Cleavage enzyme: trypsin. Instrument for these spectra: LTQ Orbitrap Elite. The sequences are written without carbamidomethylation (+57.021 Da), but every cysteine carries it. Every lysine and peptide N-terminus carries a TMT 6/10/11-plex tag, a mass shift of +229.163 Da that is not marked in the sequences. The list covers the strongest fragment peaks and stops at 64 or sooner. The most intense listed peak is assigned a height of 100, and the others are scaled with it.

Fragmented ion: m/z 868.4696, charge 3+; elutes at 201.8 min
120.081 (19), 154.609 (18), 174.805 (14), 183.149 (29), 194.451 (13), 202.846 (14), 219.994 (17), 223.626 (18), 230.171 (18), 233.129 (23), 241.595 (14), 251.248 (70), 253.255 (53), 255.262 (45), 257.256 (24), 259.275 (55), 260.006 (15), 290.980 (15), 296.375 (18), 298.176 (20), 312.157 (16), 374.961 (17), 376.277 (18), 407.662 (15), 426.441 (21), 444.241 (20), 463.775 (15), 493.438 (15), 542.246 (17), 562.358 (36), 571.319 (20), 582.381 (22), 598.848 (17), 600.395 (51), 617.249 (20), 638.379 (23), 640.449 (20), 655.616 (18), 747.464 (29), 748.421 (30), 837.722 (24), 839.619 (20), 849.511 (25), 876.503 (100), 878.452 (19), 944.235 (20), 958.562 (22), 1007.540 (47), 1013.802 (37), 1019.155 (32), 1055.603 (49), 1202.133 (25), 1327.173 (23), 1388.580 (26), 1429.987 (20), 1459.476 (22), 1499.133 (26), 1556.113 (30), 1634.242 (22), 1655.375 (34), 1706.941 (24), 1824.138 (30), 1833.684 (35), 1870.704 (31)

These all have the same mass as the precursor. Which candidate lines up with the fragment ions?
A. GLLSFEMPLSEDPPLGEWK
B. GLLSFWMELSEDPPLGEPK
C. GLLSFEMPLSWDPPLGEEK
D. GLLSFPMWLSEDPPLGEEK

A = GLLSFEMPLSEDPPLGEWK.

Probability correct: 0.99
Ions assigned:
mz,ion
376.277,y_1
562.358,y_2
748.421,y_4
958.562,y_6
1055.603,y_7
600.395,b_4
747.464,b_5
876.503,b_6
1007.540,b_7
582.381,b_4-H2O
298.176,int. PLS
542.246,int. PLSED
120.081,F immonium
230.171,intact tag